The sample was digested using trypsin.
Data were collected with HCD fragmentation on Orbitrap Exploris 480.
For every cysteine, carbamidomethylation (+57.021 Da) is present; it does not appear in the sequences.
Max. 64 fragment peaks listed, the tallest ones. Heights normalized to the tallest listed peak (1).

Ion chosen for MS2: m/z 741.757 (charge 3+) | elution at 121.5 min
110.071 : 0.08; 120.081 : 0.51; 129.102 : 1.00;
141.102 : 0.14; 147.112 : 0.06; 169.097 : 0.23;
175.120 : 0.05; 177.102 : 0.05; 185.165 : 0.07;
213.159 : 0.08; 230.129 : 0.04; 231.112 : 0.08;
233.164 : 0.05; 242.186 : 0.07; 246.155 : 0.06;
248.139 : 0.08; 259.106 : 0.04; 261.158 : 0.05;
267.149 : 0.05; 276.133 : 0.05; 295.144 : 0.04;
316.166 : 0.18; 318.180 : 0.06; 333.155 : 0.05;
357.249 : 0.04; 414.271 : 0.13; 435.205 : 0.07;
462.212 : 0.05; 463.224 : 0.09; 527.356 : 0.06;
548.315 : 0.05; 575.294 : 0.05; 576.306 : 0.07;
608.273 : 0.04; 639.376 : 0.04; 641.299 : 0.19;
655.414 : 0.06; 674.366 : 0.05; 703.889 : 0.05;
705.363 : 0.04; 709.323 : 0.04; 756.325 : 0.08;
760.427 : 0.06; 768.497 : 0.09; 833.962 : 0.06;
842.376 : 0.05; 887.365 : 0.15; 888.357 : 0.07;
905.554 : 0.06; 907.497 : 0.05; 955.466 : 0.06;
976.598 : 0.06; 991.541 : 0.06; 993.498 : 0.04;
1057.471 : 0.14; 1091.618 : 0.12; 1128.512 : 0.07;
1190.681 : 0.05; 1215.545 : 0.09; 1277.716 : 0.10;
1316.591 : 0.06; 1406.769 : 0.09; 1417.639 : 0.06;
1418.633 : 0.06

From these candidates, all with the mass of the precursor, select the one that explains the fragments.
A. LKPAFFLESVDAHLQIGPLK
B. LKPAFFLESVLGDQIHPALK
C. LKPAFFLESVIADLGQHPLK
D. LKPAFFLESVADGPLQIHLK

LKPAFFLESVDAHLQIGPLK, listed as A. b and y ion matches: 18 for A, 12 for B, 13 for C and 13 for D.

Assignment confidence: 99%
Peaks accounted for: {"imm. H": 110.071, "imm. F": 120.081, "y1-H2O": 129.102, "y1": 147.112, "b2": 242.186, "int(PAF)": 316.166, "y3": 357.249, "y4": 414.271, "y5": 527.356, "y6": 655.414, "y13(2+)": 703.889, "int(PAFFLE)": 705.363, "y14(2+)": 760.427, "y7": 768.497, "y15(2+)": 833.962, "y8": 905.554, "y16(2+)": 907.497, "y9": 976.598, "y18(2+)": 991.541, "y10": 1091.618, "y11": 1190.681, "y12": 1277.716, "y13": 1406.769}
Another precursor seems to contribute: QFGFIVLTTSAGIMDHEEAR/3 at m/z 741.37, with y1 175.120, y2 246.155, b2 276.133, b3 333.155, y5 641.299, y6 756.325, y7 887.365, y9 1057.471, y10 1128.512, y11 1215.545, y12 1316.591, y13 1417.639